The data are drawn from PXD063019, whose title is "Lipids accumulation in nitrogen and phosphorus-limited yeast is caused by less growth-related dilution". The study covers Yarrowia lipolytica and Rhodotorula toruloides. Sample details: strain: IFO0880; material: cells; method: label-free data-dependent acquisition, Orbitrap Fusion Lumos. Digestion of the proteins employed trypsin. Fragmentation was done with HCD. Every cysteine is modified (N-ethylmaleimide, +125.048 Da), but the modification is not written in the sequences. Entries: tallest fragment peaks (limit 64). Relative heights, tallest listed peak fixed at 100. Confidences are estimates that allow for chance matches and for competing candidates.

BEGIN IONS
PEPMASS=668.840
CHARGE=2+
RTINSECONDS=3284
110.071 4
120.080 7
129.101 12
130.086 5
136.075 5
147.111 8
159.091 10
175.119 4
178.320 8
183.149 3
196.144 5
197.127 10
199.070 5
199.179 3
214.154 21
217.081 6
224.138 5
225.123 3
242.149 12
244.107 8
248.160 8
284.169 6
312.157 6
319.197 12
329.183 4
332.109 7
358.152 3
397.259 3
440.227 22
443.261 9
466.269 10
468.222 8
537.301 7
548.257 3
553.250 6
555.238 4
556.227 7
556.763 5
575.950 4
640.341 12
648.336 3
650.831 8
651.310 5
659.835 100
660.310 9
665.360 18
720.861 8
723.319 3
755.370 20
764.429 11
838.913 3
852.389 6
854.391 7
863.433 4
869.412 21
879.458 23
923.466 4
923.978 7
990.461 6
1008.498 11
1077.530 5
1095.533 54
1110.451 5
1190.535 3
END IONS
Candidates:
- QLSEDVQAFATK, 99%
Calculated monoisotopic mass: 1335.6670 Da | Matched intensity: 64% | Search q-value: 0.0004 | Observed mass: 1335.665 Da
Ions assigned:
- 120.080: imm F
- 129.101: y1-H2O+
- 130.086: y1-NH3+
- 147.111: y1+
- 199.070: SE-H2O internal
- 214.154: a2+
- 217.081: SE internal
- 224.138: b2-H2O+
- 225.123: b2-NH3+
- 242.149: b2+
- 248.160: y2+
- 312.157: b3-NH3+
- 319.197: y3+
- 329.183: b3+
- 332.109: SED internal
- 440.227: y8++
- 466.269: y4+
- 537.301: y5+
- 555.238: b5-H2O+
- 556.227: b5-NH3+
- 648.336: y6-NH3+
- 659.835: prec-H2O++
- 665.360: y6+
- 764.429: y7+
- 854.391: b8-NH3+
- 879.458: y8+
- 1008.498: y9+
- 1077.530: y10-H2O+
- 1095.533: y10+